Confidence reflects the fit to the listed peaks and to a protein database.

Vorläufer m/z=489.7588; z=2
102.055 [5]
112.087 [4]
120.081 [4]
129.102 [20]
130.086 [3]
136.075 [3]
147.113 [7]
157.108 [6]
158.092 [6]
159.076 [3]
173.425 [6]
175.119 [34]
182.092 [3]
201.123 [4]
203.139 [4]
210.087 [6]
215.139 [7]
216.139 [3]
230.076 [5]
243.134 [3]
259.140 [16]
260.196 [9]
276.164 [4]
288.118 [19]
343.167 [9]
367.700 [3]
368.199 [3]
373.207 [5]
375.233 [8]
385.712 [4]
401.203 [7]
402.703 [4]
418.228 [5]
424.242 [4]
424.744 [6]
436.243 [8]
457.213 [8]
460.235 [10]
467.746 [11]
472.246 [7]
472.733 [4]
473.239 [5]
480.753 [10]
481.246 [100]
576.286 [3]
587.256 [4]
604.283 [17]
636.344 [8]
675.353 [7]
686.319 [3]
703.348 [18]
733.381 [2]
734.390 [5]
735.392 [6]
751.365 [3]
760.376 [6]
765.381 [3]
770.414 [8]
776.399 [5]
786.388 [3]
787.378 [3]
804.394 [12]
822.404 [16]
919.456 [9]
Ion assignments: y1 (175.119), y2 (276.164), y3 (375.233), y5 (636.344), y6 (765.381), y7 (822.404), b3 (343.167), b4 (457.213), b5 (604.283), b6 (703.348), b7 (804.394), b7 2+ (402.703), y1-H2O (157.108), y1-NH3 (158.092), y2-NH3 (259.140), b5-NH3 (587.256), b6-NH3 (686.319), b7-H2O (786.388), b7-NH3 (787.378), a5 (576.286), a6 (675.353), a7 (776.399), precursor-H2O 2+ (480.753), precursor-NH3 2+ (481.246), int(VT) (201.123), immonium E (102.055), immonium R-NH3 (112.087), immonium F (120.081)
Match: RGENFVTR
Confidence in the match: 99%
PTMs: none
Molecular formula: C41H67N15O13
Calculated mass: 977.5043 Da
Cleavages seen: 7 of 7
Source protein: GDP-mannose 4,6-dehydratase (gmd, C0CVQ5)
Taxon: [Clostridium] asparagiforme

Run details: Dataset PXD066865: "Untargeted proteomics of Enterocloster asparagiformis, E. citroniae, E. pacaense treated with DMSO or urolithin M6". Experimental condition: material: cell lysate; treatment: vehicle (DMSO); time: 4 h. Digestion enzyme: trypsin. Instrument of acquisition: Orbitrap Fusion.